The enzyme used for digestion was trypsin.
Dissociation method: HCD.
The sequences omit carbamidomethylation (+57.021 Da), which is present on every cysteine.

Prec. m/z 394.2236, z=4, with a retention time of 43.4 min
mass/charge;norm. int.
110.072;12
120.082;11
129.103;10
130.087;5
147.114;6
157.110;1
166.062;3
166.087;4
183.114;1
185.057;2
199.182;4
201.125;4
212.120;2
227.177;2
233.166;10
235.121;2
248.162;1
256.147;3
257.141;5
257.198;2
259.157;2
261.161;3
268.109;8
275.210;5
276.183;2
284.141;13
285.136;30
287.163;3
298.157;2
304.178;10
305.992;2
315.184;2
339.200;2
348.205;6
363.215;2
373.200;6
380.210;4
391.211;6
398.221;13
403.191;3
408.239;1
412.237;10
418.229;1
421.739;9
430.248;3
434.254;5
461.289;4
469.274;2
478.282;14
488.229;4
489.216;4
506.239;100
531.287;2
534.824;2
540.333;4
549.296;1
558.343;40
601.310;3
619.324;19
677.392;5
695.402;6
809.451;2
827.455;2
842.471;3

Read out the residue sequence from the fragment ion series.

With a charge of 4+, the precursor at m/z 394.2236 amounts to 1572.865 Da as a neutral molecule.

The y ladder begins at 19.018 (water plus a proton) and is read from the C-terminus:
y1 147.114: +128.096 = K
y2 275.210: +128.096 = K
y3 461.289: +186.079 = W
y4 558.343: +97.054 = P
y5 695.402: +137.059 = H
y6 842.471: +147.069 = F
From the last y ion to the intact peptide (MH+): 731.40 = an open gap

In the b series, reading runs from the N-terminus and begins at a proton (1.007):
b2 304.178: +303.171 = a gap that may be F + R (this step gives no order)
b3 391.211: +87.033 = S
b4 506.239: +115.028 = D
b5 619.324: +113.085 = L/I

From b 619.324, y 842.471 and the neutral mass: 113.08 = L/I

Result: <303.171>SDLLFHPWKK, incomplete where a mass is shown. Any L could be I.

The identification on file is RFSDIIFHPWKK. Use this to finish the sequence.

303.171 Da is RF, whose residues add up to 303.170.
The peptide's calculated mass is 1572.857 Da.

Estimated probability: 99%
Fragment matches:
147.114: y1
275.210: y2
461.289: y3
558.343: y4
695.402: y5
348.205: y5++
842.471: y6
421.739: y6++
478.282: y7++
534.824: y8++
304.178: b2
391.211: b3
506.239: b4
619.324: b5
129.103: y1-H2O
130.087: y1-NH3
257.198: y2-H2O
540.333: y4-H2O
373.200: b3-H2O
488.229: b4-H2O
489.216: b4-NH3
601.310: b5-H2O
276.183: a2
363.215: a3
199.182: internal-II-CO
227.177: internal-II
233.166: internal-IF-CO
235.121: internal-HP
256.147: internal-PW-CO
257.141: internal-FH-CO
261.161: internal-IF
284.141: internal-PW
285.136: internal-FH
315.184: internal-WK
398.221: internal-IFH
412.237: internal-PWK
549.296: internal-HPWK
110.072: H immonium
120.082: F immonium